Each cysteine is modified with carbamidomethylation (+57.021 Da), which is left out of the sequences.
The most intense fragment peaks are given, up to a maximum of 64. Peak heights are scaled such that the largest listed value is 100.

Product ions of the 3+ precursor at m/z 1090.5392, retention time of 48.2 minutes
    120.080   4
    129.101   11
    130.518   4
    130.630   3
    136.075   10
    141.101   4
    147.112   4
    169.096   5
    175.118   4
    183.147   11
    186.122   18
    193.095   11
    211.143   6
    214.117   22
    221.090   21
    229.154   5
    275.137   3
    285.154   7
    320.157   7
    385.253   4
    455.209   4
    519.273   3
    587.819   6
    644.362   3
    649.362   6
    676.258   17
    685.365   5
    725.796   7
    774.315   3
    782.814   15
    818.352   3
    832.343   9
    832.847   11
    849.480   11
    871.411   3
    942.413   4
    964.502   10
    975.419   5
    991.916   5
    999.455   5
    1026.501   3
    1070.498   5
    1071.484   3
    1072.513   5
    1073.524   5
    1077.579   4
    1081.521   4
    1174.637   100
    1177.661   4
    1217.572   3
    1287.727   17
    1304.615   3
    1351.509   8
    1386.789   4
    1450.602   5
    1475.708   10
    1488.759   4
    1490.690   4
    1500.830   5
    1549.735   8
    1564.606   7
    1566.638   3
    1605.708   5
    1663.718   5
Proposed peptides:
1. GYVPADENREYCTDVNVIPIDSIYTPIR | good
Bond coverage: 12 of 27; Stretches of unproven order: G1-Y2, P4-V15, S22-I23, Y24-T25, P26-I27
Peaks accounted for:
* 1174.637 = y10
* 214.117 = int. VN
* 221.090 = b2
* 186.122 = int. VN-CO
* 1287.727 = y11
* 849.480 = y7
* 193.095 = a2
* 183.147 = int. IP-CO
* 964.502 = y8
* 136.075 = Y immonium
* 1475.708 = y25 2+
* 320.157 = b3
* 649.362 = y5
* 211.143 = int. IP
* 587.819 = y10 2+
* 1500.830 = y13
* 169.096 = int. PA
* 991.916 = b17 2+
* 1077.579 = y9
* 175.118 = y1
* 385.253 = y3
* 1386.789 = y12
* 141.101 = int. PA-CO
* 644.362 = y11 2+

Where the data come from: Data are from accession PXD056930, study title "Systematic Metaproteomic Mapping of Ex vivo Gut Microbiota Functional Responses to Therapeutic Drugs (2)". Experimental condition: organism: human gut metagenome; material: feces (ex vivo cultured gut microbiota). Enzymatic digestion was performed using trypsin. Instrument: Orbitrap Exploris 480 (fragmentation by HCD).